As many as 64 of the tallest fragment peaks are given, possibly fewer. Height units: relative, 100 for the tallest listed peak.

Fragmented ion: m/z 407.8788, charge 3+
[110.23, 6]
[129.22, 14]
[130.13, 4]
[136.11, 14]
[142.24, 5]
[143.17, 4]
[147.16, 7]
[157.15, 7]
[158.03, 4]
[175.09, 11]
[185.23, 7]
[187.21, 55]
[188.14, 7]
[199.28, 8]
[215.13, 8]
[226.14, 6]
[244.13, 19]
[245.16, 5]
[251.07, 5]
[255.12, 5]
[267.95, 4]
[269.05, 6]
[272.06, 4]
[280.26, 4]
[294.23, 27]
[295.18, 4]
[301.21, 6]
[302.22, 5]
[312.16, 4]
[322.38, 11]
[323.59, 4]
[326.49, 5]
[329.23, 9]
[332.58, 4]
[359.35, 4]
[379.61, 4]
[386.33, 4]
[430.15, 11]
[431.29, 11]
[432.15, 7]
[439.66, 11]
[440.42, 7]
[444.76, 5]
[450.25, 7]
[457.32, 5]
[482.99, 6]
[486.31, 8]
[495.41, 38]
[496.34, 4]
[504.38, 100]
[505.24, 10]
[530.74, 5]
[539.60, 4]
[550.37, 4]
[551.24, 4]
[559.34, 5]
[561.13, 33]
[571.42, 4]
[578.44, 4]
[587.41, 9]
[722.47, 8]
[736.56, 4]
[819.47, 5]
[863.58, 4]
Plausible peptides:
#1 TIERYETGPR [99%]
PTMs: none
Calculated mass: 1220.6149 Da
Mass error: -0.3 ppm
Explained intensity: 51%
Bond coverage: 8 of 9
Precursor neutral mass: 1220.615 Da
Stretches of unproven order: G8-P9
Marked peaks:
136.11 Y immonium
157.15 y1-18
175.09 y1
187.21 a2
215.13 b2
255.12 y2-17
280.26 y5^2
312.16 y3-17
329.23 y3
430.15 y4
439.66 y7^2
495.41 y8-18^2
504.38 y8^2
559.34 y5
561.13 y9^2
722.47 y6

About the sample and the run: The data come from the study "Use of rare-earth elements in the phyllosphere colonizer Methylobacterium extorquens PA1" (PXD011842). Source species: Methylorubrum extorquens PA1. Recorded for this sample: strain: PA1; material: bacterial cells. Cleaved with trypsin. The peptide ions were fragmented by HCD; the mass spectrometer was Orbitrap Fusion. Expect fragment mass errors of up to 0.5 m/z.